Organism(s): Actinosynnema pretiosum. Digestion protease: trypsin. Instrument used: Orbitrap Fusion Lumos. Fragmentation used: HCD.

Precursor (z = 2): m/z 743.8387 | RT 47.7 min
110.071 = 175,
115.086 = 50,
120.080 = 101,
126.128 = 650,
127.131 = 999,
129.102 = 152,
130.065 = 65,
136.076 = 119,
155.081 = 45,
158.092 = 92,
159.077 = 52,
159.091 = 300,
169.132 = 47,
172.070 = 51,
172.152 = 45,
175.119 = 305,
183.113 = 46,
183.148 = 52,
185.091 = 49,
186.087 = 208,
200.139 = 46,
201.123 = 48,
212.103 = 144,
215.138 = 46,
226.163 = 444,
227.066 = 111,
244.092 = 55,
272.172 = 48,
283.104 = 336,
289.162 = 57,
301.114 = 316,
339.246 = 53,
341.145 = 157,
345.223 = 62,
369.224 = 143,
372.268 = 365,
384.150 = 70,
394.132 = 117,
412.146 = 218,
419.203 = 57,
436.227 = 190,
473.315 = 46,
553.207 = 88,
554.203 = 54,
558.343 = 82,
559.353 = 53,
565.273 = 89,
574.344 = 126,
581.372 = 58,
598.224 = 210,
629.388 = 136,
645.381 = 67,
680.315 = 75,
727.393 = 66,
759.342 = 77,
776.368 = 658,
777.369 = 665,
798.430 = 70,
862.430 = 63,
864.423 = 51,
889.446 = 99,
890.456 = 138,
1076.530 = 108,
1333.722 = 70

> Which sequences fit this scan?
* [Gln->pyro-Glu]-QDGQWLPNEFGGR, 99%

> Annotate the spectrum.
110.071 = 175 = unassigned,
115.086 = 50 = unassigned,
120.080 = 101 = immonium F,
126.128 = 650 = unassigned,
127.131 = 999 = unassigned,
129.102 = 152 = unassigned,
130.065 = 65 = unassigned,
136.076 = 119 = unassigned,
155.081 = 45 = unassigned,
158.092 = 92 = y1-NH3,
159.077 = 52 = unassigned,
159.091 = 300 = immonium W,
169.132 = 47 = unassigned,
172.070 = 51 = unassigned,
172.152 = 45 = unassigned,
175.119 = 305 = y1,
183.113 = 46 = unassigned,
183.148 = 52 = unassigned,
185.091 = 49 = unassigned,
186.087 = 208 = unassigned,
200.139 = 46 = unassigned,
201.123 = 48 = unassigned,
212.103 = 144 = unassigned,
215.138 = 46 = unassigned,
226.163 = 444 = unassigned,
227.066 = 111 = b2,
244.092 = 55 = unassigned,
272.172 = 48 = unassigned,
283.104 = 336 = unassigned,
289.162 = 57 = y3,
301.114 = 316 = internal-DGQ,
339.246 = 53 = unassigned,
341.145 = 157 = internal-PNE,
345.223 = 62 = unassigned,
369.224 = 143 = unassigned,
372.268 = 365 = unassigned,
384.150 = 70 = a4,
394.132 = 117 = b4-H2O,
412.146 = 218 = b4,
419.203 = 57 = y4-NH3,
436.227 = 190 = y4,
473.315 = 46 = unassigned,
553.207 = 88 = unassigned,
554.203 = 54 = unassigned,
558.343 = 82 = unassigned,
559.353 = 53 = unassigned,
565.273 = 89 = y5,
574.344 = 126 = unassigned,
581.372 = 58 = unassigned,
598.224 = 210 = b5,
629.388 = 136 = unassigned,
645.381 = 67 = unassigned,
680.315 = 75 = unassigned,
727.393 = 66 = unassigned,
759.342 = 77 = y7-NH3,
776.368 = 658 = y7,
777.369 = 665 = y7 isotope,
798.430 = 70 = unassigned,
862.430 = 63 = unassigned,
864.423 = 51 = unassigned,
889.446 = 99 = y8,
890.456 = 138 = unassigned,
1076.530 = 108 = unassigned,
1333.722 = 70 = unassigned